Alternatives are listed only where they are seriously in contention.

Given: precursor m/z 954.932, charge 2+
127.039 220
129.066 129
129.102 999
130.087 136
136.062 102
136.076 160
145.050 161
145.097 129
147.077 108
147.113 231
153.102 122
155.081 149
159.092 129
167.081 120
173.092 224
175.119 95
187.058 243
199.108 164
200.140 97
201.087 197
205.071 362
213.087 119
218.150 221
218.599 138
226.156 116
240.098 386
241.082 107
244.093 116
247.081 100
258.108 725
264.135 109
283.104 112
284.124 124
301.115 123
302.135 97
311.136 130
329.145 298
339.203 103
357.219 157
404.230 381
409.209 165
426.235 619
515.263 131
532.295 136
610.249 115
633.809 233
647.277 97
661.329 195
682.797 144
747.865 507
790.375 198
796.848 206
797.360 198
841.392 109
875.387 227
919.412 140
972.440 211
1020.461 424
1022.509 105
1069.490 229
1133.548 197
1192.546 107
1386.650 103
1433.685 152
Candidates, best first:
* SSTAEGNELTEEEQWAK (0.90)
PTMs: none
Monoisotopic mass: 1907.8385 Da
Peptide ends: one end was not made by the enzyme
Order taken from the database: S1-E8
What each peak is:
129.102  y1-H2O
130.087  y1-NH3
147.077  a2
147.113  y1
159.092  imm W
200.140  y2-H2O
218.150  y2
258.108  b3-H2O
283.104  internal EGN-H2O
284.124  internal TAE-H2O
301.115  internal EGN
302.135  internal TAE
329.145  b4-H2O
404.230  y3
515.263  y4-NH3
532.295  y4
661.329  y5
790.375  y6
919.412  y7
972.440  b10-H2O
1020.461  y8
1133.548  y9

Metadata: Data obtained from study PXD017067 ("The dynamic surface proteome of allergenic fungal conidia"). Experimental condition: organism: Alternaria alternata; material: resting conidia. Proteins were cut into peptides with trypsin. The measurements were made on Q Exactive.